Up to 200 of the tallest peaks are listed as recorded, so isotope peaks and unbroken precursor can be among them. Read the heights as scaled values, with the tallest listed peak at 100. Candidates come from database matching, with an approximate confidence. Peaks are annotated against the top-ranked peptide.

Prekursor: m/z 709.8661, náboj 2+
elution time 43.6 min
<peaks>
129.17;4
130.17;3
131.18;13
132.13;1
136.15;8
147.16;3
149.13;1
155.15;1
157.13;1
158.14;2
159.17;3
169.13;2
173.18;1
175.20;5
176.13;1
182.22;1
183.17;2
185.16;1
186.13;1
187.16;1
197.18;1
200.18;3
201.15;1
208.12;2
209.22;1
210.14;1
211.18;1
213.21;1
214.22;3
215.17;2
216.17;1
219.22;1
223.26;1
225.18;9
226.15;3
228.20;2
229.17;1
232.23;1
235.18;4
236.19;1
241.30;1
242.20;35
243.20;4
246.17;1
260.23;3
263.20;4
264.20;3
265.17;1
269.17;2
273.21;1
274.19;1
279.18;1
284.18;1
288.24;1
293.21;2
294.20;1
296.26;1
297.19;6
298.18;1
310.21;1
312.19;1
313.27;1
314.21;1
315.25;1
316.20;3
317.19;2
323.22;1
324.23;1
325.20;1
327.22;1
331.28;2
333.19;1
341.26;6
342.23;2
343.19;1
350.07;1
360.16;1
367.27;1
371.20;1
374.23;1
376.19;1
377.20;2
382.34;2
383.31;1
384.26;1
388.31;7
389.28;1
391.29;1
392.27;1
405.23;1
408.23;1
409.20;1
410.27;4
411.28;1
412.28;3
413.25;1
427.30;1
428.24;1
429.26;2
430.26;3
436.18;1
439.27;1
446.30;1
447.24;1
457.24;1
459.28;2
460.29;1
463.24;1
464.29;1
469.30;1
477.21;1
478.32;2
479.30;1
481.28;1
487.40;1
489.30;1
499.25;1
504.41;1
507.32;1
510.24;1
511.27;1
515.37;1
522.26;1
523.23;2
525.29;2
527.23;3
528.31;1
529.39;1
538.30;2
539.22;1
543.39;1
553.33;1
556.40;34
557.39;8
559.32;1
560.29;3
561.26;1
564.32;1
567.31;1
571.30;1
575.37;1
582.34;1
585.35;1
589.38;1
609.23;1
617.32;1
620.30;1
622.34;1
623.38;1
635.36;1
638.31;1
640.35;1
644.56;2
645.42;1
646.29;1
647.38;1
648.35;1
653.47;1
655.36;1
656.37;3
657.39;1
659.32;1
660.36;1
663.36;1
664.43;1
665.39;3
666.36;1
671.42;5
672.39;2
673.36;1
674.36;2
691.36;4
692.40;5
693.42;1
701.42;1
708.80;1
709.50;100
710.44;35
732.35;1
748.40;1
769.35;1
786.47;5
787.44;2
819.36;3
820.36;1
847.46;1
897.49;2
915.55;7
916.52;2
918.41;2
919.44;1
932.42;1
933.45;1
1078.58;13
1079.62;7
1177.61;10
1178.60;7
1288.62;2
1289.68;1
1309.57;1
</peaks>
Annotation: 147.16 -> y1; 260.23 -> y2; 331.28 -> y3; 388.31 -> y4; 459.28 -> y5; 556.40 -> y6; 671.42 -> y7; 786.47 -> y8; 915.55 -> y9; 1078.58 -> y10; 1177.61 -> y11; 242.20 -> b2; 341.26 -> b3; 504.41 -> b4; 748.40 -> b6; 129.17 -> y1-H2O; 897.49 -> y9-H2O; 225.18 -> b2-NH3; 323.22 -> b3-H2O; 324.23 -> b3-NH3; 487.40 -> b4-NH3; 214.22 -> a2; 136.15 -> immonium Y; 389.28 -> y4 M+1; 557.39 -> y6 M+1; 672.39 -> y7 M+1; 787.44 -> y8 M+1; 916.52 -> y9 M+1; 1079.62 -> y10 M+1; 1178.60 -> y11 M+1
Likeliest peptide: IQVYEDDPAGALK - 0.99
Modifications: none
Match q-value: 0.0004
Measured neutral mass: 1417.718 Da
Residues whose order the peaks leave open: I1-Q2

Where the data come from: Sample organism: Trypanosoma brucei. Sample conditions: strain: procyclic form 29-13; material: mitochondrial extract; extract: streptavidin pulldown of biotinylated proteins; genotype: RESC8-TurboID, RESC14 RNAi. The digest was prepared with trypsin. The instrument was Orbitrap Fusion Lumos, and the fragmentation method was HCD. Fragment tolerance: 0.5 m/z.